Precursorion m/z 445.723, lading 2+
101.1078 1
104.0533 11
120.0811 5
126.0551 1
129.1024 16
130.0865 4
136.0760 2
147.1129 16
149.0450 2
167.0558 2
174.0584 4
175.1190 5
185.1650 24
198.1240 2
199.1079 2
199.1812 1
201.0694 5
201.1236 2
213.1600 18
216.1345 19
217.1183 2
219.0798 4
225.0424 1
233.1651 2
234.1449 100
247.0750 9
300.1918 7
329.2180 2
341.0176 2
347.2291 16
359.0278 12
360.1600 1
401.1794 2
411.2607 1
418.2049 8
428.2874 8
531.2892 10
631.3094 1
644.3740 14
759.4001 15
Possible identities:
#1 MDLLNER 99%
Bond coverage: 5 of 6
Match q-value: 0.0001
Protein: Probable NADH-dependent flavin oxidoreductase YqiG (yqiG, P54524)
Organism: Bacillus subtilis
Order taken from the database: N5-E6
Fragment matches:
101.1078 1 (unassigned)
104.0533 11 (M immonium)
120.0811 5 (unassigned)
126.0551 1 (unassigned)
129.1024 16 (unassigned)
130.0865 4 (unassigned)
136.0760 2 (unassigned)
147.1129 16 (unassigned)
149.0450 2 (unassigned)
167.0558 2 (unassigned)
174.0584 4 (unassigned)
175.1190 5 (y1)
185.1650 24 (unassigned)
198.1240 2 (unassigned)
199.1079 2 (unassigned)
199.1812 1 (unassigned)
201.0694 5 (unassigned)
201.1236 2 (unassigned)
213.1600 18 (unassigned)
216.1345 19 (unassigned)
217.1183 2 (unassigned)
219.0798 4 (a2)
225.0424 1 (unassigned)
233.1651 2 (unassigned)
234.1449 100 (unassigned)
247.0750 9 (b2)
300.1918 7 (unassigned)
329.2180 2 (unassigned)
341.0176 2 (unassigned)
347.2291 16 (unassigned)
359.0278 12 (unassigned)
360.1600 1 (b3)
401.1794 2 (y3-NH3)
411.2607 1 (unassigned)
418.2049 8 (y3)
428.2874 8 (unassigned)
531.2892 10 (y4)
631.3094 1 (unassigned)
644.3740 14 (y5)
759.4001 15 (y6)

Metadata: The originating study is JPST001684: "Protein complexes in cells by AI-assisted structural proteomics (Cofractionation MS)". Species: Bacillus subtilis subsp. subtilis str. 168. Conditions of this sample: strain: 168. Protein cleavage by trypsin. Measured on Q Exactive.